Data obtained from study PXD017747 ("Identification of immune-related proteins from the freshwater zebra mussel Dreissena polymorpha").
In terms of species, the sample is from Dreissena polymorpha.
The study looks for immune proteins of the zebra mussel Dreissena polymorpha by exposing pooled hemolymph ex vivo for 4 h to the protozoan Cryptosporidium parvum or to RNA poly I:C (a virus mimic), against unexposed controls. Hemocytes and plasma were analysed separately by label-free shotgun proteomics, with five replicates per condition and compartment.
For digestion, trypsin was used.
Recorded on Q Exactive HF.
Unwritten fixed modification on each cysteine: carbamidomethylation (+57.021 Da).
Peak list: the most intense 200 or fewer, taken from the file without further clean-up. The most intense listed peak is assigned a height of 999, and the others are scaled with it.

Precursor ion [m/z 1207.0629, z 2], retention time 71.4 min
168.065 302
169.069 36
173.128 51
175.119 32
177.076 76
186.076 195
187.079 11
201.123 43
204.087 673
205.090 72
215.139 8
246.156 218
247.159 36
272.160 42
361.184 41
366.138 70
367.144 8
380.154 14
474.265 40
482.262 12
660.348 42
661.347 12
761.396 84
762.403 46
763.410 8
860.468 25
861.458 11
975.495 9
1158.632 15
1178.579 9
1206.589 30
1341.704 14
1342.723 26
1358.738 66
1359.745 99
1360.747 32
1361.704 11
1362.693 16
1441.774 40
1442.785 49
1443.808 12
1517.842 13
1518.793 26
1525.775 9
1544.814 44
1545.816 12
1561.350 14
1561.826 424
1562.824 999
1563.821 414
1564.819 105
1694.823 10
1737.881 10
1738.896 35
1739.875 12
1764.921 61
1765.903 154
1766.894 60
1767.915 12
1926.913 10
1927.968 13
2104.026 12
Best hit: TVALN(HexNAc2Hex4)VTWIDAR
Match confidence: fairly confident
Elemental formula: C101H165N19O48
Calculated mass: 2412.1054 Da
Precursor error: +2.4 ppm
Share of listed intensity explained: 55%
Neutral mass: 2412.111 Da
Residues whose order the peaks leave open: T1-V2, L4-N5
Annotation: 168.065 oxonium HexNAc-2H2O; 169.069 oxonium HexNAc-2H2O isotope; 173.128 a2; 175.119 y1; 186.076 oxonium HexNAc-H2O; 187.079 oxonium HexNAc-H2O isotope; 201.123 b2; 204.087 oxonium HexNAc; 205.090 oxonium HexNAc isotope; 246.156 y2; 247.159 y2 isotope; 272.160 b3; 361.184 y3; 366.138 oxonium HexHexNAc; 367.144 oxonium HexHexNAc isotope; 474.265 y4; 482.262 b5-NH3; 660.348 y5; 661.347 y5 isotope; 761.396 y6; 762.403 y6 isotope; 763.410 y6 2nd isotope; 860.468 y7; 1158.632 y10; 1358.738 Y0; 1359.745 Y0 isotope; 1360.747 Y0 2nd isotope; 1561.826 Y1; 1764.921 Y2